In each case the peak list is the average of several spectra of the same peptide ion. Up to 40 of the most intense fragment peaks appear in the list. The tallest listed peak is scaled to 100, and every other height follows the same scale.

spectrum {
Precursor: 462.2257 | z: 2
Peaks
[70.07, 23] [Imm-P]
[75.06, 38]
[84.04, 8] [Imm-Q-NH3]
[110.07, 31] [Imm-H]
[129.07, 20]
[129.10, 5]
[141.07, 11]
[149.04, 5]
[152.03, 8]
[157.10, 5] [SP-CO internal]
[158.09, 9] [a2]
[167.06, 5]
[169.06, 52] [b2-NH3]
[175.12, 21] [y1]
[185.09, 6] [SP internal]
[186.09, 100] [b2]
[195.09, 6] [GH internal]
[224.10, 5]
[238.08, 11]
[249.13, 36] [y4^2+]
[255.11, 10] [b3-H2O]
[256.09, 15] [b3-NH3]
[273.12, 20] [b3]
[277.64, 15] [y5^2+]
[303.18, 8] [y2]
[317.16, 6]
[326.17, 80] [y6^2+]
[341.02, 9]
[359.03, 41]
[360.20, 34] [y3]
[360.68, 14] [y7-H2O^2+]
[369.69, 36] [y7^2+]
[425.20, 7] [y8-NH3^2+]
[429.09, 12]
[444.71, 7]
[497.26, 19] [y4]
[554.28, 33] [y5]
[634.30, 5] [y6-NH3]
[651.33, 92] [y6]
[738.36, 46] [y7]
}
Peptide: GQSPGHGQR - 99%
Modifications: none; Formula: C36H58N16O13; Calculated monoisotopic mass: 922.4369 Da; Matched intensity: 80%; Bond coverage: 7 of 8; Protein: Hornerin (HRNR, Q86YZ3); Organism: Homo sapiens

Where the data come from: Organism(s): Homo sapiens. Fragmentation used: HCD.